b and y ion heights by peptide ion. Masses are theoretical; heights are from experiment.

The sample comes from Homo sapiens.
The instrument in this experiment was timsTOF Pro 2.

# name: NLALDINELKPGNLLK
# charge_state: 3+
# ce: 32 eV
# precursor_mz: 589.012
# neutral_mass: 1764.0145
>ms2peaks
[228.134, 604] b2
[412.255, 873] b4
[527.282, 423] b5
[544.345, 456] y5
[563.335, 899] y10^2
[619.877, 805] y11^2
[641.398, 1000] y6
[677.390, 792] y12^2
[733.932, 906] y13^2
[769.451, 577] y14^2
[769.493, 463] y7
[882.577, 805] y8
[1011.620, 295] y9
[1124.631, 221] b10
[1125.663, 376] y10
[1238.747, 201] y11
[1353.774, 503] y12
[1505.832, 60] b14

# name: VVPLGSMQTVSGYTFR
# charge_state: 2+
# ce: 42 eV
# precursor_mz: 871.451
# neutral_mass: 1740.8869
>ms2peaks
[409.281, 321] b4
[423.235, 835] y3
[466.302, 605] b5
[553.334, 542] b6
[586.298, 569] y4
[643.320, 367] y5
[684.375, 83] b7
[730.352, 1000] y6
[812.433, 431] b8
[829.420, 330] y7
[913.481, 284] b9
[930.468, 734] y8
[1058.526, 92] y9
[1189.567, 404] y10
[1276.599, 532] y11
[1333.620, 707] y12
[1446.705, 404] y13
[1543.757, 523] y14

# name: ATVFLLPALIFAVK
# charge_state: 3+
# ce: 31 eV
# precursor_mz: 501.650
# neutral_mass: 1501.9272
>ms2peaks
[317.218, 1000] y3
[577.371, 467] y5
[690.455, 348] y6
[761.492, 228] y7
[858.545, 391] y8

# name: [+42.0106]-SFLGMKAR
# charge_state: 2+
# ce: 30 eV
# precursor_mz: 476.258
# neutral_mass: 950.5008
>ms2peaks
[277.118, 258] b2
[447.224, 196] b4
[562.313, 633] y5
[578.264, 328] b5
[675.397, 1000] y6
[777.396, 258] b7

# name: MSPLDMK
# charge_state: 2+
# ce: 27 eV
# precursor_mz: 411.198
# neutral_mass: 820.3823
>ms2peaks
[393.180, 480] y3
[506.264, 547] y4
[544.244, 905] b5
[603.317, 574] y5
[690.349, 1000] y6

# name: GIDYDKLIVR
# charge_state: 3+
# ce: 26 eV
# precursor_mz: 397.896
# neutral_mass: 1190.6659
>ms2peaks
[387.271, 641] y3
[500.355, 416] y4
[511.287, 1000] y8^2
[628.450, 458] y5
[743.477, 662] y6

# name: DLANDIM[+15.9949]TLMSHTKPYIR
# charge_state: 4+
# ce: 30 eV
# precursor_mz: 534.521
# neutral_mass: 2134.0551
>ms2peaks
[229.118, 723] b2
[548.319, 868] y4
[673.866, 879] y11^2
[676.414, 687] y5
[747.384, 1000] y12^2
[914.521, 675] y7
[924.437, 916] b16^2
[1001.553, 687] y8
[1132.593, 771] y9

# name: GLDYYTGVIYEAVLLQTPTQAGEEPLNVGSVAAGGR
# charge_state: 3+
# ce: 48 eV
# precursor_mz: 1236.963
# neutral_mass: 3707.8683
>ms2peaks
[232.140, 38] y2
[360.199, 1000] y4
[431.236, 417] y5
[549.307, 408] y12^2
[612.266, 157] b5
[674.358, 366] y8
[706.860, 268] y15^2
[742.379, 489] y16^2
[770.336, 234] b7
[773.426, 106] y9
[869.404, 336] b8
[887.469, 166] y10
[905.458, 477] y19^2
[955.982, 553] y20^2
[982.488, 192] b9
[1000.553, 336] y11
[1020.011, 336] y21^2
[1076.553, 481] y22^2
[1097.606, 247] y12
[1133.095, 336] y23^2
[1145.551, 157] b10
[1182.630, 315] y24^2
[1218.148, 345] y25^2
[1226.649, 43] y13
[1274.594, 200] b11
[1282.669, 285] y26^2
[1345.631, 243] b12
[1364.201, 349] y27^2
[1412.713, 162] y15
[1444.699, 200] b13
[1557.784, 268] b14

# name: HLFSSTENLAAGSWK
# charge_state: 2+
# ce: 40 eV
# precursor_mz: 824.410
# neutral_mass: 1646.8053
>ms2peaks
[333.192, 83] y2
[398.219, 917] b3
[420.224, 349] y3
[477.246, 1000] y4
[619.320, 798] y6
[732.404, 83] y7
[846.447, 761] y8
[916.416, 853] b8
[975.489, 349] y9
[1076.537, 183] y10
[1171.574, 193] b11
[1250.601, 725] y12
[1397.670, 532] y13